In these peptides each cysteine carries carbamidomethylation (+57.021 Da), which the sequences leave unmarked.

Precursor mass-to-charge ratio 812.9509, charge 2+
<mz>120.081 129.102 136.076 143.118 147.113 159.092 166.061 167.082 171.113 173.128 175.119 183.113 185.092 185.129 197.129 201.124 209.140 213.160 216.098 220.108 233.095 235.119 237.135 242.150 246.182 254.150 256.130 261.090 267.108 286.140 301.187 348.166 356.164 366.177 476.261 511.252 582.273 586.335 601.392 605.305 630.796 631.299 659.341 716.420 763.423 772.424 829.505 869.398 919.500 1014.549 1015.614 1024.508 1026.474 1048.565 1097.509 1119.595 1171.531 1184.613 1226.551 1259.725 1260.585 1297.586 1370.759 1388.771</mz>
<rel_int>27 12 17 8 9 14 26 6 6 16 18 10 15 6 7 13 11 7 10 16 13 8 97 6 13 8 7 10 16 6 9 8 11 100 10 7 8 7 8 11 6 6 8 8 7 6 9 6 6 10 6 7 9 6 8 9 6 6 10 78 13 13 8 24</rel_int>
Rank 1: VHEPFSVLDLLEVK
Match probability: 99%
Modified residues: none
Precursor error: +0.0 ppm
Bond coverage: 9 of 13
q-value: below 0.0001
Precursor neutral mass: 1623.887 Da
Assigned peaks: 147.11 -> y1, 246.18 -> y2, 601.39 -> y5, 716.42 -> y6, 829.51 -> y7, 1015.61 -> y9, 1259.73 -> y11, 1388.77 -> y12, 763.42 -> y13(2+), 237.14 -> b2, 366.18 -> b3, 1024.51 -> b9, 129.10 -> y1-18, 1370.76 -> y12-18, 348.17 -> b3-18, 209.14 -> a2, 213.16 -> int VL, 267.11 -> int HE, 659.34 -> int PFSVLD, 120.08 -> immonium F
Likely interfering peptide: TGGIAEDLTWEMFR, 2+, precursor 813.38. Ions: 175.12 -> y1, 216.10 -> b3, 582.27 -> y4, 869.40 -> y6, 1097.51 -> y8, 1226.55 -> y9, 1297.59 -> y10

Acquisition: Sample: Cupriavidus necator H16. Conditions of this sample: strain: H16 (DSM 428); genome: GCA_000009285.2; material: whole cells; setting: chemostat steady state; medium: minimal medium, ammonium limitation (fructose carbon source); dilution rate: 0.20 per hour. For digestion, trypsin was used. Measured on Q Exactive HF (HCD).